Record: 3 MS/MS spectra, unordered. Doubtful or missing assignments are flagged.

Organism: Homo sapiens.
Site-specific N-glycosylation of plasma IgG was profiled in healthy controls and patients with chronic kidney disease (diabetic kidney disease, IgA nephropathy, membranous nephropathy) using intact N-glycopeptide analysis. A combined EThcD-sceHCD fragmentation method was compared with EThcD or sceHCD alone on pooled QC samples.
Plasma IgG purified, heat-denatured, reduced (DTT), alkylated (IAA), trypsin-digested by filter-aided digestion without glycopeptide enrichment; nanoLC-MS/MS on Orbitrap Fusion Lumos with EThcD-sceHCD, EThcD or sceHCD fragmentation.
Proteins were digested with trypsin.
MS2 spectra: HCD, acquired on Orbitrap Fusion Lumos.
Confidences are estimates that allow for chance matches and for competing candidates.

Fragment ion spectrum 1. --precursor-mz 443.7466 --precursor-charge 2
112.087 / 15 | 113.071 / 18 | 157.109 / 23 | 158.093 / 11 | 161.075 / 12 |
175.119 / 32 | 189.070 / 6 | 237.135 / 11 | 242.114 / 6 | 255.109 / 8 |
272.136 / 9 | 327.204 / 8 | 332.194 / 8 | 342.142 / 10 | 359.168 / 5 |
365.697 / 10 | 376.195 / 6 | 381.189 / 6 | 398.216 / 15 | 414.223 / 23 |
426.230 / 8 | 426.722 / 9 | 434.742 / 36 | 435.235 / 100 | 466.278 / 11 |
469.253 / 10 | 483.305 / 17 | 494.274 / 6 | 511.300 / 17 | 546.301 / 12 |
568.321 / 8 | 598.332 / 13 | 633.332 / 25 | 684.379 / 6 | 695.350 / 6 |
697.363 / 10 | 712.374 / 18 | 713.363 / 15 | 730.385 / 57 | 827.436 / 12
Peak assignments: none
Top hit: no confident match

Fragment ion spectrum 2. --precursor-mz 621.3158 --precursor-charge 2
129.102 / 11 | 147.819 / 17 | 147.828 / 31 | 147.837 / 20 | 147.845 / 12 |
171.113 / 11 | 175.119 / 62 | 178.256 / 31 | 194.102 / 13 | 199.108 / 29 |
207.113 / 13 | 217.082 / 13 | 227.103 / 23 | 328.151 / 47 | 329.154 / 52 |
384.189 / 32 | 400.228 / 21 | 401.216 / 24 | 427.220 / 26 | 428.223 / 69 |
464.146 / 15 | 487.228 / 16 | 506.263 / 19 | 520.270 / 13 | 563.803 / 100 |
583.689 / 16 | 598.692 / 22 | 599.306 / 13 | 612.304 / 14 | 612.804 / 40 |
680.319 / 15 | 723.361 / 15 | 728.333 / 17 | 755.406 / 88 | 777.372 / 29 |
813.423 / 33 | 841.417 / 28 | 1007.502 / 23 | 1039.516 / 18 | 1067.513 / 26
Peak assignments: none
Top hit: no confident match

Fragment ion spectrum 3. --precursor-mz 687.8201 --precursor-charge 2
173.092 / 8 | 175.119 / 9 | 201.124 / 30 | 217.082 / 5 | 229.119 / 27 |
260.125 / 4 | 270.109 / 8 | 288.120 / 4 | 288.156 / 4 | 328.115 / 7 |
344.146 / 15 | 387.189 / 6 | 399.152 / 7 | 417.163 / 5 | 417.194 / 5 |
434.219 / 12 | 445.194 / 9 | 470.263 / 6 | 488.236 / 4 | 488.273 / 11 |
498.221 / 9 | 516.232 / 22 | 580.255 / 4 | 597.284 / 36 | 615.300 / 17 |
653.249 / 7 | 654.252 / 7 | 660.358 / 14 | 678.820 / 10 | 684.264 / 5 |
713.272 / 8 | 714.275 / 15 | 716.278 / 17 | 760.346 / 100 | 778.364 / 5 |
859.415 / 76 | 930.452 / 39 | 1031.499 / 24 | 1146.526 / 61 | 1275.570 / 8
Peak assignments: none
Top hit: not identified